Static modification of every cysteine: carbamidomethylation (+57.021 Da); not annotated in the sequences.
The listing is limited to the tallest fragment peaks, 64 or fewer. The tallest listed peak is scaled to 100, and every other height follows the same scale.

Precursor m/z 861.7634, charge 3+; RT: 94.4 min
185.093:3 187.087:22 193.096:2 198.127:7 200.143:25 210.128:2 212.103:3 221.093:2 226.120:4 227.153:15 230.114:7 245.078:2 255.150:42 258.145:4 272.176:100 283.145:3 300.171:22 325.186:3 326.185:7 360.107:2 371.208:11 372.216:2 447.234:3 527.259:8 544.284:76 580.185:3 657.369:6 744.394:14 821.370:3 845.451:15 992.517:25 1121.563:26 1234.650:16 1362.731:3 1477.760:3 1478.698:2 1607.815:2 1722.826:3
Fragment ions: 185.093 (internal PS), 193.096 (internal GY-CO), 212.103 (internal AAS-H2O), 221.093 (internal GY), 230.114 (internal AAS), 245.078 (internal DE), 258.145 (internal SLG), 272.176 (a2), 300.171 (b2), 360.107 (internal DED), 371.208 (b3), 447.234 (y4), 527.259 (y5-NH3), 544.284 (y5), 657.369 (y6), 744.394 (y7), 845.451 (y8), 992.517 (y9), 1121.563 (y10), 1234.650 (y11), 1362.731 (y12), 1477.760 (y13)
Best candidate: WIAASLGYDEDKIEFTSIPSANR (firm)
PTMs: none
Monoisotopic mass: 2582.2653 Da
Share of listed intensity explained: 71%
Neutral mass: 2582.268 Da

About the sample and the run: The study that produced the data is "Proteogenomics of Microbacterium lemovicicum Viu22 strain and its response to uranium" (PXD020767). The analysed material came from Microbacterium sp. LEw-1055. Proteins separated by SDS-PAGE, bands sliced and digested with trypsin; peptides analysed by nanoLC-MS/MS on a Q Exactive HF with a 180-min gradient. Conditions of this sample: strain: Viu22. Protein digestion was performed with trypsin. Recorded on Q Exactive HF.